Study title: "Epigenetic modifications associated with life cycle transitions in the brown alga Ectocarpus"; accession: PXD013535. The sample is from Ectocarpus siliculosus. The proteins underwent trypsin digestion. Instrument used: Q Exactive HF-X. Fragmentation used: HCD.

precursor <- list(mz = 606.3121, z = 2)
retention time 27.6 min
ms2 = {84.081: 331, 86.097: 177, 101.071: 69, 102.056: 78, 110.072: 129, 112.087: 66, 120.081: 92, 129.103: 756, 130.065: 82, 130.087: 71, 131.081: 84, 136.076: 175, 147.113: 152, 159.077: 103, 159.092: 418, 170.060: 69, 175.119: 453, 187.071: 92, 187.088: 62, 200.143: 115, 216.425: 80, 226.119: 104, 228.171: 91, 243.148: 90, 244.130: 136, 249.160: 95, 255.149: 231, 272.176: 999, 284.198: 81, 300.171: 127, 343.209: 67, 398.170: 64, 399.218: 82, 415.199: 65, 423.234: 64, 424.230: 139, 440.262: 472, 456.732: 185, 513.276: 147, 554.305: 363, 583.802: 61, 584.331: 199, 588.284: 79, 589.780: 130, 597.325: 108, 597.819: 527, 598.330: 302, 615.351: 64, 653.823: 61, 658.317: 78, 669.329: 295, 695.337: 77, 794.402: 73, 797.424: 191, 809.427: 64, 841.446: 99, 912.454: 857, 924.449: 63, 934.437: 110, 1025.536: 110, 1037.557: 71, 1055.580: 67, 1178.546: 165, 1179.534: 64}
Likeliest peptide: WIDKDNPPAR [0.99]
Elemental formula: C54H82N16O16 | Bond coverage: 8 of 9 | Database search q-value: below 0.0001 | Protein: Peroxisomal membrane protein PEX14 (Esi_0023_0117, D8LIY3) | Protein's organism: Ectocarpus siliculosus | Measured neutral mass: 1210.610 Da | Residues the ladder does not order: P8-A9
Assigned peaks:
175.119	y1
343.209	y3
440.262	y4
554.305	y5
669.329	y6
797.424	y7
399.218	y7²⁺
912.454	y8
456.732	y8²⁺
1025.536	y9
513.276	y9²⁺
300.171	b2
415.199	b3
658.317	b5
423.234	y4-NH3
272.176	a2
244.130	int(DK)
84.081	Imm-K-NH3
86.097	Imm-L/I
112.087	Imm-R-NH3
159.092	Imm-W